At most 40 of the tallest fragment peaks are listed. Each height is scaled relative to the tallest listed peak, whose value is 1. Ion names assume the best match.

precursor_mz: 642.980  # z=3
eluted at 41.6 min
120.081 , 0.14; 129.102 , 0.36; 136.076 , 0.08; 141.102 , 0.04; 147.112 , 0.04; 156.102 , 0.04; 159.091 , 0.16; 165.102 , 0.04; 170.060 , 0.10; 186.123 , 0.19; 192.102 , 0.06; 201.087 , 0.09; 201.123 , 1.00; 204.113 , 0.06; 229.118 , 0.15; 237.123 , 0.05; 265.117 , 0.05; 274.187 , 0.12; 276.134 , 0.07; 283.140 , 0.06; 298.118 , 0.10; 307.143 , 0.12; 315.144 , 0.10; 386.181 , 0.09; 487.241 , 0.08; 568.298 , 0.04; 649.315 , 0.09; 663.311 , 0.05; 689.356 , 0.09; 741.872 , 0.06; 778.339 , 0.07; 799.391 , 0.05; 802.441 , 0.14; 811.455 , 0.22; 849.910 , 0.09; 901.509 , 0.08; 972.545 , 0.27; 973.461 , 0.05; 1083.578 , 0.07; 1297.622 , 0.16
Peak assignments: 147.112 y1 | 307.143 y2 | 663.311 y5 | 778.339 y6 | 1297.622 y10 | 649.315 y10++ | 741.872 y12++ | 799.391 y13++ | 849.910 y14++ | 229.118 b2 | 689.356 b12++ | 129.102 y1-H2O | 201.123 a2 | 186.123 int GK | 120.081 immonium F
Possible identities:
1. DITN[Deamidated]GKPFFKDINEC[Carbamidomethyl]K | confident, 99%
Mods: deamidation on N4 and carbamidomethylation on C15
Formula: C85H131N21O28S
Calculated monoisotopic mass: 1925.9193 Da
Bond coverage: 9 of 15
From protein: Fibrillin-1 (Fbn1, Q61554)
Location: 1020-1035
Protein's organism: Mus musculus
Measured neutral mass: 1925.918 Da
Order taken from the database: D1-I2, G5-K6, P7-K10, N13-E14

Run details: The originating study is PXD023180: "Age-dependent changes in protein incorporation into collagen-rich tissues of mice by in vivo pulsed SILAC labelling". Organism of origin: Mus musculus. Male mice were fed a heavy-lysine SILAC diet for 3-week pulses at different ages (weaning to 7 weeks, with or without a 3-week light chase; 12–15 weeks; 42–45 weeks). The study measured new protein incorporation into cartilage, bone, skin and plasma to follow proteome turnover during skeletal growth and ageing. Digestion enzyme: trypsin. Fragment ions were generated by HCD.